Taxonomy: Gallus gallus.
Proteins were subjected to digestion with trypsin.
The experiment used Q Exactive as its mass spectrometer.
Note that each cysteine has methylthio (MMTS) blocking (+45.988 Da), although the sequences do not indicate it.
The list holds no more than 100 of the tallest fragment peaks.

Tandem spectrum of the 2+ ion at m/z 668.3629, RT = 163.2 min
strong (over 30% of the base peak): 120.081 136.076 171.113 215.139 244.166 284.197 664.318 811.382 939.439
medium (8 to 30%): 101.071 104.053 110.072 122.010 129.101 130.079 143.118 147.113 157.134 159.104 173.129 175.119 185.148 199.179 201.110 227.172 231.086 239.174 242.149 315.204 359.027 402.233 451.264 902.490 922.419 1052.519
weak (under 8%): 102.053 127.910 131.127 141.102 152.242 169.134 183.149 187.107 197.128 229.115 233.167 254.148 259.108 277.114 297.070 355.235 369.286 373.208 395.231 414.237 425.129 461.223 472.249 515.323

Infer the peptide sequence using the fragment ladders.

For precursor m/z 668.3629 and charge 2+: neutral mass 1334.711 Da.

Beginning at water plus a proton (19.018), read the y ions from the C-terminus:
y1 147.113: +128.095 = K
y2 244.166: +97.053 = P
y3 315.204: +71.038 = A
y4 402.233: +87.029 = S
y5 515.323: +113.090 = L/I
y6 664.318: +148.995 = C(+45.99)
y7 811.382: +147.064 = F
y8 939.439: +128.057 = Q
y9 1052.519: +113.080 = L/I
Whole peptide (MH+) minus the last y ion: 283.20 = an unresolved gap

b series | from N-terminus | start H+ (1.007):
b2 171.113: +170.106 = tentatively A + V, or G + L/I, order unknown
b3 284.197: +113.084 = L/I

Result: [170.106 Da]LLQFCLSAPK, incomplete where a mass is shown. Read L as L or I.

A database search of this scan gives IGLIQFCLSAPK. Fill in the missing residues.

The gap of 170.106 is IG, calculated 170.106.
Whole peptide: calculated 1334.709 Da, measured 1334.711.

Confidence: secure, 99%
Fragment assignments: 147.113 (y1 +K), 244.166 (y2 +P), 315.204 (y3 +A), 402.233 (y4 +S), 515.323 (y5 +L), 664.318 (y6 +C), 811.382 (y7 +F), 939.439 (y8 +Q), 1052.519 (y9 +I), 171.113 (b2 +IG), 284.197 (b3 +L), 129.101 (y1-H2O), 922.419 (y8-NH3), 461.223 (y8-H2O^2), 143.118 (a2), 242.149 (int(IQ)), 297.070 (int(FC)), 355.235 (int(LIQ)), 425.129 (int(QFC)), 101.071 (Imm-Q), 120.081 (Imm-F)